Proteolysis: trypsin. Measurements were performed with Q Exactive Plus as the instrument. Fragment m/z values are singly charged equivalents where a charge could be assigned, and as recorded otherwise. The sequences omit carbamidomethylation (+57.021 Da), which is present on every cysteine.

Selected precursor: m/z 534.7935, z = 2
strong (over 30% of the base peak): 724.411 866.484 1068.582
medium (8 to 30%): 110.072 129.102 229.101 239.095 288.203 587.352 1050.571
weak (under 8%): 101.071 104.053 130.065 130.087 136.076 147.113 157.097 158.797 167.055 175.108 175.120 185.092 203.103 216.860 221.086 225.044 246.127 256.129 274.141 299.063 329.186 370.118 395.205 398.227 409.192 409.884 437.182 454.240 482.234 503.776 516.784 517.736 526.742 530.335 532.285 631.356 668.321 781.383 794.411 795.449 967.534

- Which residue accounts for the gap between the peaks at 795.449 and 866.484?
  Measured gap 71.035 versus residue mass 71.037: a match to alanine (A).

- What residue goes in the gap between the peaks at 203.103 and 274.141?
  gap=71.038; residue=alanine (A); residue mass=71.037

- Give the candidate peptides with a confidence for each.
  1. TTAAHGLELR (0.99)

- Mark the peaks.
  1068.582 -> precursor; 724.411 -> y6; 866.484 -> y8; 587.352 -> y5; 288.203 -> y2; 110.072 -> immonium H; 256.129 -> b3-18; 795.449 -> y7; 967.534 -> y9; 274.141 -> b3; 398.227 -> y7^2+; 185.092 -> b2-18; 203.103 -> b2; 175.120 -> y1; 175.108 -> a2; 781.383 -> b8; 454.240 -> a5; 482.234 -> b5; 530.335 -> y4

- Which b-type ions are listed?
  b2, b3, b5 and b8.

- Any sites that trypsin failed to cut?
  It has none.

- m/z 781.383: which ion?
  That peak, m/z 781.383, is b8: the first 8 residues (TTAAHGLE), charge 1+.